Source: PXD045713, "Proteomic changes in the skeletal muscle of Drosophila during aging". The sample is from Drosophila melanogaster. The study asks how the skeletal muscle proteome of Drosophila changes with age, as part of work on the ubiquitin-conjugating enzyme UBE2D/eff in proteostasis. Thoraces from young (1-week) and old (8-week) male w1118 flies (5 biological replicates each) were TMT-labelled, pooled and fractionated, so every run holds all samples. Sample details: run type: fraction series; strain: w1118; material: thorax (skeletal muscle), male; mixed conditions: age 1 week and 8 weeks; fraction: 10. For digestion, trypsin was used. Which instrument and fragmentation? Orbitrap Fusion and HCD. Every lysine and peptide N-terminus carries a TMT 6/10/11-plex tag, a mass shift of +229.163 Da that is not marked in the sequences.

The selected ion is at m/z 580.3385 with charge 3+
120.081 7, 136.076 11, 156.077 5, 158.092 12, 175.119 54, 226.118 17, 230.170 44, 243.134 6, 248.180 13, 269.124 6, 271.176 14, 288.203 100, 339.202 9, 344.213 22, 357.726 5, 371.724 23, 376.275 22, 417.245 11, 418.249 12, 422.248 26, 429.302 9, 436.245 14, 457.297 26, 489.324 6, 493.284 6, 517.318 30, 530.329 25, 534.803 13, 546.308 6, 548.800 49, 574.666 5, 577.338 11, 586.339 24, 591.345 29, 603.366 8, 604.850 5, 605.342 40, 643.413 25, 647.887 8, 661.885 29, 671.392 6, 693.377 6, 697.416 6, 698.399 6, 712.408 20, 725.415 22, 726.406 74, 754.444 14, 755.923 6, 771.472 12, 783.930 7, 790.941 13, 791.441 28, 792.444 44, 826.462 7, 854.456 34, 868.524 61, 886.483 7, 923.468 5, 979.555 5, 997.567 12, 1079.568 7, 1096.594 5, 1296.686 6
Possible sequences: {"NIEREPQIIELR": "99%"}
Modifications: only the fixed ones | Formula: C73[13C]4H132N21[15N]O23 | Theoretical neutral mass: 1737.9940 Da | Precursor error: -0.2 ppm | Intensity explained: 68% | Protein match: LD45836p (Vps37B, Q9VN88) | Organism: Drosophila melanogaster | Measured neutral mass: 1737.994 Da | Residues whose order the peaks leave open: none
Explained peaks: y1-NH3+ 158.09, y1+ 175.12, internal PQ 226.12, tag ion 230.17, internal IE 243.13, y2-NH3+ 271.18, y2+ 288.20, internal PQI 339.20, b1+ 344.21, b4++ 371.72, y3+ 417.25, a2+ 429.30, b5++ 436.25, b2+ 457.30, y4+ 530.33, b7++ 548.80, p-NH3+++ 574.67, y9++ 577.34, b3+ 586.34, b8++ 605.34, y5+ 643.41, b9++ 661.89, y11++ 698.40, b4-NH3+ 725.42, b10++ 726.41, y6-NH3+ 754.44, y6+ 771.47, b5-NH3+ 854.46, y7+ 868.52, y8-H2O+ 979.56, y8+ 997.57, b7-NH3+ 1079.57, b7+ 1096.59